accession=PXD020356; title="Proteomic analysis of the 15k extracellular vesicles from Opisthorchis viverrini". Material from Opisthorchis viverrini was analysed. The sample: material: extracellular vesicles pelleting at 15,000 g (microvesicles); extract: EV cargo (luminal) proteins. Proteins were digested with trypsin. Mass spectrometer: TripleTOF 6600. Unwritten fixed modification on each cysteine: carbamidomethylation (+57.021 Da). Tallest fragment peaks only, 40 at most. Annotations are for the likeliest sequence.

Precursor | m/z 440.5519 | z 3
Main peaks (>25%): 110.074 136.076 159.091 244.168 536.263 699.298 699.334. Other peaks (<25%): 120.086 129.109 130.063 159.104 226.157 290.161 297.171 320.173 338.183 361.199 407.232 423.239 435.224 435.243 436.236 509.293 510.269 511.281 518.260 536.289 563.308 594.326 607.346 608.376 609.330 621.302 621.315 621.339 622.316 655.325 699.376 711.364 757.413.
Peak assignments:
| m/z | ion |
|---|---|
| 244.17 | y2 |
| 407.23 | y3 |
| 536.26 | y4 |
| 699.33 | y5 |
| 338.18 | b3 |
| 435.24 | b4 |
| 621.32 | b5 |
| 226.16 | y2-H2O |
| 518.26 | y4-H2O |
| 320.17 | b3-H2O |
| 110.07 | imm. H |
| 136.08 | imm. Y |
| 159.09 | imm. W |
Possible sequences:
* HISPWYEYPK [firm, 99%]
Precursor error: -0.6 ppm
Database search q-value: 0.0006
Precursor neutral mass: 1318.634 Da
Order not fixed by the main ion series: H1-S3, P9-K10